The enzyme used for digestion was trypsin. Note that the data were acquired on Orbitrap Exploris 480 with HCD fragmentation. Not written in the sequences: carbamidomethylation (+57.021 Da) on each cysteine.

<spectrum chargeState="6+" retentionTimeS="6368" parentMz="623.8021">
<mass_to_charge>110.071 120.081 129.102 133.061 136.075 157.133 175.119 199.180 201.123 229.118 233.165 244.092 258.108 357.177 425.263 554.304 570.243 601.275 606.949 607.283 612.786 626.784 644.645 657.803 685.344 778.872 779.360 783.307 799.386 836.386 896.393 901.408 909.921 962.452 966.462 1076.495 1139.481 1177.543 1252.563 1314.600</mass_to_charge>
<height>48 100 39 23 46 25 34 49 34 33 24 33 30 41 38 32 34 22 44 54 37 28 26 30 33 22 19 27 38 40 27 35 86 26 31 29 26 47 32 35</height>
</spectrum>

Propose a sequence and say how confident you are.
IDQLECDHQLIQEALIFDNKHTNYNMEHIR 99%

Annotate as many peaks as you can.
- 110.07: imm H
- 120.08: imm F
- 136.08: imm Y
- 175.12: y1
- 201.12: a2
- 229.12: b2
- 244.09: internal DQ
- 258.11: internal QE
- 357.18: b3
- 425.26: y3
- 554.30: y4
- 570.24: b9^2
- 606.95: y14^3
- 607.28: y14^3 M+1
- 626.78: b10^2
- 644.65: y15^3
- 657.80: y10^2
- 685.34: y5
- 778.87: y12^2
- 799.39: y6
- 836.39: y13^2
- 901.41: y14-NH3^2
- 909.92: y14^2
- 962.45: y7
- 966.46: y15^2
- 1076.50: y8
- 1139.48: b9
- 1177.54: y9
- 1252.56: b10
- 1314.60: y10